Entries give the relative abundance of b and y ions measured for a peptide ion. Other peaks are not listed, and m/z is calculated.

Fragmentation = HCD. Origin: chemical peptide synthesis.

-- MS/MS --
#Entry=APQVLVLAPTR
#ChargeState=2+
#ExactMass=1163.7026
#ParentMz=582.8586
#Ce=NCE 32
Product m/z | relative abundance | assignment
----- | ----- | -----
169.097 | 250 | b2
175.119 | 90 | y1
276.167 | 10 | y2
297.156 | 420 | b3
373.219 | 320 | y3
396.224 | 490 | b4
444.257 | 599 | y4
509.308 | 190 | b5
547.340 | 290 | y10++
557.341 | 829 | y5
608.377 | 80 | b6
656.409 | 839 | y6
721.461 | 30 | b7
769.493 | 999 | y7
868.561 | 529 | y8
996.620 | 290 | y9

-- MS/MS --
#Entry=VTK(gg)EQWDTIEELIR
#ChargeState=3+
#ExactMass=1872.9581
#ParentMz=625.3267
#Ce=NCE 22
Product m/z | relative abundance | assignment
----- | ----- | -----
175.119 | 90 | y1
201.123 | 170 | b2
288.203 | 120 | y2
330.190 | 70 | y5++
386.732 | 120 | y6++
401.287 | 160 | y3
437.256 | 70 | y7++
443.725 | 90 | b6++
501.238 | 240 | b7++
530.330 | 300 | y4
551.762 | 310 | b8++
572.304 | 40 | b4
587.809 | 90 | y9++
608.304 | 230 | b9++
659.372 | 999 | y5
672.825 | 110 | b10++
700.362 | 190 | b5
737.346 | 100 | b11++
772.456 | 280 | y6
837.428 | 390 | y12++
873.504 | 270 | y7
886.442 | 90 | b6
887.952 | 110 | y13++
988.531 | 180 | y8
1001.469 | 140 | b7
1102.516 | 190 | b8
1215.600 | 60 | b9

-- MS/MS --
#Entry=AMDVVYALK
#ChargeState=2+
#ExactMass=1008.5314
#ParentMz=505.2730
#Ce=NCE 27
Product m/z | relative abundance | assignment
----- | ----- | -----
147.113 | 50 | y1
203.085 | 180 | b2
260.197 | 30 | y2
318.112 | 160 | b3
331.234 | 50 | y3
417.180 | 40 | b4
469.754 | 50 | y8++
494.297 | 130 | y4
593.366 | 220 | y5
692.434 | 180 | y6
807.461 | 999 | y7
938.502 | 50 | y8

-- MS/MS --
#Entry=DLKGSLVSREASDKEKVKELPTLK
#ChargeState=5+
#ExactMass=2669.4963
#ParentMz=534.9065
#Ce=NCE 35
Product m/z | relative abundance | assignment
----- | ----- | -----
147.113 | 722 | y1
229.118 | 154 | b2
229.652 | 353 | y4++
260.197 | 538 | y2
357.213 | 92 | b3
361.245 | 261 | y3
414.235 | 77 | b4
414.763 | 61 | y7++
438.278 | 77 | y11+++
458.297 | 999 | y4
501.267 | 154 | b5
528.345 | 92 | y9++
529.310 | 61 | y14+++
543.301 | 154 | b10++
571.381 | 138 | y5
578.820 | 77 | b11++
581.979 | 123 | b16+++
592.866 | 92 | y10++
614.351 | 200 | b6
622.336 | 123 | b12++
653.369 | 323 | y17+++
656.914 | 92 | y11++
657.701 | 46 | b18+++
679.849 | 169 | b13++
686.392 | 446 | y18+++
700.424 | 215 | y6
700.715 | 92 | b19+++
714.427 | 46 | y12++
724.086 | 169 | y19+++
738.409 | 108 | b20+++
743.897 | 246 | b14++
753.097 | 46 | y20+++
772.104 | 184 | y21+++
808.418 | 92 | b15++
828.519 | 138 | y7
872.465 | 123 | b16++
927.587 | 77 | y8